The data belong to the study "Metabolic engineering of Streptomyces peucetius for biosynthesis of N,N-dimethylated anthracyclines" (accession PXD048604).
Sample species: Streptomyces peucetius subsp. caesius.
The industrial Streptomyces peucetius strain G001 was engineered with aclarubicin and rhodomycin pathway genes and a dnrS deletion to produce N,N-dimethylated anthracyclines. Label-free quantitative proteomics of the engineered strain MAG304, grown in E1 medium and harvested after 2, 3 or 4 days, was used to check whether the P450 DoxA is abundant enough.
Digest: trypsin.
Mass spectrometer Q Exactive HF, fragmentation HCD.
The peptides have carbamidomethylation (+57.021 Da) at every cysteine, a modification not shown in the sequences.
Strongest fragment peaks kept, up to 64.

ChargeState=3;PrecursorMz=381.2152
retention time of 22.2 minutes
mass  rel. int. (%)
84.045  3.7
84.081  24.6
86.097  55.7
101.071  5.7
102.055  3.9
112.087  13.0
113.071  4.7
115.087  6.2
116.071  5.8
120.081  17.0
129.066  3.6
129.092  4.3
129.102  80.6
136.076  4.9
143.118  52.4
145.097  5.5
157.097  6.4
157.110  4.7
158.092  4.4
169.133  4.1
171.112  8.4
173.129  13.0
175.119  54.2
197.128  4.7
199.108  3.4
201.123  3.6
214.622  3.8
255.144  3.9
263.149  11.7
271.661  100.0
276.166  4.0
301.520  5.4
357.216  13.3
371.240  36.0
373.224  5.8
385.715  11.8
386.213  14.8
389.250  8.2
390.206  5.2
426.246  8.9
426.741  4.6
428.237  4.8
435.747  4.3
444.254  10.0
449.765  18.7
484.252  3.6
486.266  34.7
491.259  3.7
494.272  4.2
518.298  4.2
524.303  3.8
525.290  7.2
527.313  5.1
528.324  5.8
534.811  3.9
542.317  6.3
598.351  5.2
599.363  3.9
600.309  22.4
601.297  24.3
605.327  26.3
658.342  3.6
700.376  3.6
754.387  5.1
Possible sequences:
1) AVTVERDPVR (confidence 98%)
Molecular formula: C48H84N16O16
Observed mass: 1140.624 Da
Peak assignments:
  175.119 y1
  143.118 a2
  371.240 y3
  486.266 y4
  386.213 y6++
  112.087 imm. R-NH3
  171.112 b2
  754.387 b7-NH3
  157.110 y1-H2O
  426.741 y7-H2O++
  158.092 y1-NH3
  435.747 y7++
  102.055 imm. E
  84.045 imm. E-H2O